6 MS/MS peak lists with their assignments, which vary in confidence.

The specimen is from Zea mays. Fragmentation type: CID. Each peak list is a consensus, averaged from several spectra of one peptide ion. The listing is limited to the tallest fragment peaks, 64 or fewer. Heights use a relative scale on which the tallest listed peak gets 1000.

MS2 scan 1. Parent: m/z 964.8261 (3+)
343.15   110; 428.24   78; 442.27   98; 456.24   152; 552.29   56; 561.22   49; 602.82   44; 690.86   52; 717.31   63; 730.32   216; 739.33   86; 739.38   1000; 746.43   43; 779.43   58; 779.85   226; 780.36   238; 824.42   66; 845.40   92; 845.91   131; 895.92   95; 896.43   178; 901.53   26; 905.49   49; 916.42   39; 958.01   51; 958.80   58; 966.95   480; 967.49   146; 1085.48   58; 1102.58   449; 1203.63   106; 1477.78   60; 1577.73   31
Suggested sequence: RLWDEAQADAGYTVLTPTPHLDLGPR
Probability: 60%
What each peak is:
343.15   110 "unknown"; 428.24   78 "unknown"; 442.27   98 "y4"; 456.24   152 "unknown"; 552.29   56 "unknown"; 561.22   49 "unknown"; 602.82   44 "unknown"; 690.86   52 "unknown"; 717.31   63 "unknown"; 730.32   216 "b13-H2O++"; 739.33   86 "b13++"; 739.38   1000 "unknown"; 746.43   43 "unknown"; 779.43   58 "unknown"; 779.85   226 "b14-H2O++"; 780.36   238 "b14-NH3++"; 824.42   66 "unknown"; 845.40   92 "b15++"; 845.91   131 "b15++ 13C"; 895.92   95 "b16++"; 896.43   178 "b16++ 13C"; 901.53   26 "unknown"; 905.49   49 "unknown"; 916.42   39 "unknown"; 958.01   51 "unknown"; 958.80   58 "parent-H2O+++"; 966.95   480 "unknown"; 967.49   146 "unknown"; 1085.48   58 "b9"; 1102.58   449 "y10"; 1203.63   106 "y11"; 1477.78   60 "unknown"; 1577.73   31 "unknown"

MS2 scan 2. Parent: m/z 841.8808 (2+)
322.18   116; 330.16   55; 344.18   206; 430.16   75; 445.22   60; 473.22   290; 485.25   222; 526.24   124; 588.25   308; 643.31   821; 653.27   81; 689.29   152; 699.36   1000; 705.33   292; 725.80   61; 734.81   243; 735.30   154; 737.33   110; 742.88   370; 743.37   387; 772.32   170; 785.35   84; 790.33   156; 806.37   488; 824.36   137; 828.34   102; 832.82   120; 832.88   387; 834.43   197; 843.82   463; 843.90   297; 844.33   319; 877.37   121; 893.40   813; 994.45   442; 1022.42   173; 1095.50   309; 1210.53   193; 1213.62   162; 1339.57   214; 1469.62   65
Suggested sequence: TLEEDTTSYGTYFR
Probability: 99%
What each peak is:
322.18   116 "y2"; 330.16   55 "unknown"; 344.18   206 "b3"; 430.16   75 "unknown"; 445.22   60 "a4"; 473.22   290 "b4"; 485.25   222 "y3"; 526.24   124 "unknown"; 588.25   308 "b5"; 643.31   821 "y5"; 653.27   81 "unknown"; 689.29   152 "b6"; 699.36   1000 "unknown"; 705.33   292 "unknown"; 725.80   61 "y12-H2O++"; 734.81   243 "y12++"; 735.30   154 "y12++ 13C"; 737.33   110 "unknown"; 742.88   370 "unknown"; 743.37   387 "unknown"; 772.32   170 "b7-H2O"; 785.35   84 "unknown"; 790.33   156 "b7"; 806.37   488 "y6"; 824.36   137 "unknown"; 828.34   102 "unknown"; 832.82   120 "unknown"; 832.88   387 "parent-H2O++"; 834.43   197 "unknown"; 843.82   463 "unknown"; 843.90   297 "unknown"; 844.33   319 "unknown"; 877.37   121 "b8"; 893.40   813 "y7"; 994.45   442 "y8"; 1022.42   173 "b9-H2O"; 1095.50   309 "y9"; 1210.53   193 "y10"; 1213.62   162 "unknown"; 1339.57   214 "y11"; 1469.62   65 "unknown"

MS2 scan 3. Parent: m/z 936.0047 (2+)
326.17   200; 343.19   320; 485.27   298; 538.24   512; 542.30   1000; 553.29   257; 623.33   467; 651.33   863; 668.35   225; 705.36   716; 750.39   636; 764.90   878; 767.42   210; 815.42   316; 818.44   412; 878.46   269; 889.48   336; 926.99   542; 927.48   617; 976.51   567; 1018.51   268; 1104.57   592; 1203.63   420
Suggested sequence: QLTPDIVQSALYGPAAAR
Probability: 99%
What each peak is:
326.17   200 "b3-NH3"; 343.19   320 "b3"; 485.27   298 "y5"; 538.24   512 "b5-NH3"; 542.30   1000 "y6"; 553.29   257 "PDIVQ internal"; 623.33   467 "unknown"; 651.33   863 "b6-NH3"; 668.35   225 "b6"; 705.36   716 "y7"; 750.39   636 "b7-NH3"; 764.90   878 "y15++"; 767.42   210 "b7"; 815.42   316 "y16++"; 818.44   412 "y8"; 878.46   269 "b8-NH3"; 889.48   336 "y9"; 926.99   542 "parent-H2O++"; 927.48   617 "parent-NH3++"; 976.51   567 "y10"; 1018.51   268 "unknown"; 1104.57   592 "y11"; 1203.63   420 "y12"

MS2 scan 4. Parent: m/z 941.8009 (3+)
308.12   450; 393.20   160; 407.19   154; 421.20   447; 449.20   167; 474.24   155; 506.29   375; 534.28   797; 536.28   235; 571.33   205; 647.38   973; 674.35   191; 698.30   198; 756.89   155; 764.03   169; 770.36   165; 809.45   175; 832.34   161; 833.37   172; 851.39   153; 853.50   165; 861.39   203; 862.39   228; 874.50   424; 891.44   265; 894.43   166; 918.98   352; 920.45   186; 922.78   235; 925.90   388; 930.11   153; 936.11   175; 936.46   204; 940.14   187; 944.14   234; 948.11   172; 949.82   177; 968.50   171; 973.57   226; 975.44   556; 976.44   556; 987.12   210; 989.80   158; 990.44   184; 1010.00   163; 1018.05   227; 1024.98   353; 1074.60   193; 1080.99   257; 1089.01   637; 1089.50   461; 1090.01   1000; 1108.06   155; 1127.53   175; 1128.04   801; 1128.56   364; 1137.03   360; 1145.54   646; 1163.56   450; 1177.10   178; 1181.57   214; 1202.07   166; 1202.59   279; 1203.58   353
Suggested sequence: SGYILLQVVEGNRPDFFLC[+57.0215]DTHSR
Probability: 90%
What each peak is:
308.12   450 "b3"; 393.20   160 "a4"; 407.19   154 "unknown"; 421.20   447 "b4"; 449.20   167 "unknown"; 474.24   155 "unknown"; 506.29   375 "a5"; 534.28   797 "b5"; 536.28   235 "unknown"; 571.33   205 "unknown"; 647.38   973 "b6"; 674.35   191 "unknown"; 698.30   198 "unknown"; 756.89   155 "unknown"; 764.03   169 "unknown"; 770.36   165 "unknown"; 809.45   175 "unknown"; 832.34   161 "unknown"; 833.37   172 "unknown"; 851.39   153 "unknown"; 853.50   165 "unknown"; 861.39   203 "y14++"; 862.39   228 "unknown"; 874.50   424 "b8"; 891.44   265 "unknown"; 894.43   166 "unknown"; 918.98   352 "unknown"; 920.45   186 "unknown"; 922.78   235 "unknown"; 925.90   388 "y15++"; 930.11   153 "unknown"; 936.11   175 "parent-NH3+++"; 936.46   204 "parent-NH3+++ 13C"; 940.14   187 "unknown"; 944.14   234 "unknown"; 948.11   172 "unknown"; 949.82   177 "unknown"; 968.50   171 "b17++"; 973.57   226 "b9"; 975.44   556 "y16++"; 976.44   556 "unknown"; 987.12   210 "unknown"; 989.80   158 "unknown"; 990.44   184 "unknown"; 1010.00   163 "unknown"; 1018.05   227 "unknown"; 1024.98   353 "y17++"; 1074.60   193 "unknown"; 1080.99   257 "unknown"; 1089.01   637 "y18++"; 1089.50   461 "y18++ 13C"; 1090.01   1000 "y18++ 13C2"; 1108.06   155 "unknown"; 1127.53   175 "unknown"; 1128.04   801 "unknown"; 1128.56   364 "unknown"; 1137.03   360 "y19-NH3++"; 1145.54   646 "y19++"; 1163.56   450 "unknown"; 1177.10   178 "unknown"; 1181.57   214 "unknown"; 1202.07   166 "y20++"; 1202.59   279 "y20++ 13C"; 1203.58   353 "unknown"

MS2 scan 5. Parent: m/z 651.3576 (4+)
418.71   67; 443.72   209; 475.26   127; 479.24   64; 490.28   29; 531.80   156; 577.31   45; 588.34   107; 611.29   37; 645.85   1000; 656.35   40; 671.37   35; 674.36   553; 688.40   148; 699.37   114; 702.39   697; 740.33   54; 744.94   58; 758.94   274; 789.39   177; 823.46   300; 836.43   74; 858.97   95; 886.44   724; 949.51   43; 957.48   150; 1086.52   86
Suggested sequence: RAQETIHLLLDLLEAPDPSTLEK
Probability: 99%
What each peak is:
418.71   67 "b7++"; 443.72   209 "y8++"; 475.26   127 "b8++"; 479.24   64 "y9++"; 490.28   29 "y4"; 531.80   156 "b9++"; 577.31   45 "y5"; 588.34   107 "b10++"; 611.29   37 "PDPSTL internal"; 645.85   1000 "b11++"; 656.35   40 "y6-H2O"; 671.37   35 "a6"; 674.36   553 "y6"; 688.40   148 "unknown"; 699.37   114 "b6"; 702.39   697 "b12++"; 740.33   54 "unknown"; 744.94   58 "unknown"; 758.94   274 "b13++"; 789.39   177 "y7"; 823.46   300 "b14++"; 836.43   74 "b7"; 858.97   95 "b15++"; 886.44   724 "y8"; 949.51   43 "b8"; 957.48   150 "y9"; 1086.52   86 "y10"

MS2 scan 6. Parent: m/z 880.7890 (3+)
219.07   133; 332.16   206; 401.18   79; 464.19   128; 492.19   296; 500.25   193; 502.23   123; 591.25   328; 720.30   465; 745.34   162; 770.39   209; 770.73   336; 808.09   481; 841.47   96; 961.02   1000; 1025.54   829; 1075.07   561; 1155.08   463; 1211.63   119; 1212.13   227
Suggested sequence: SMLC[+57.0215]VEPAAVERPITLKPGEEWK
Probability: 90%
What each peak is:
219.07   133 "b2"; 332.16   206 "b3"; 401.18   79 "unknown"; 464.19   128 "a4"; 492.19   296 "b4"; 500.25   193 "unknown"; 502.23   123 "LC[+57.0215]VE internal"; 591.25   328 "b5"; 720.30   465 "b6"; 745.34   162 "y6"; 770.39   209 "y20+++"; 770.73   336 "y20+++ 13C"; 808.09   481 "y21+++"; 841.47   96 "unknown"; 961.02   1000 "y17++"; 1025.54   829 "b19++"; 1075.07   561 "y19++"; 1155.08   463 "y20++"; 1211.63   119 "y21++"; 1212.13   227 "y21++ 13C"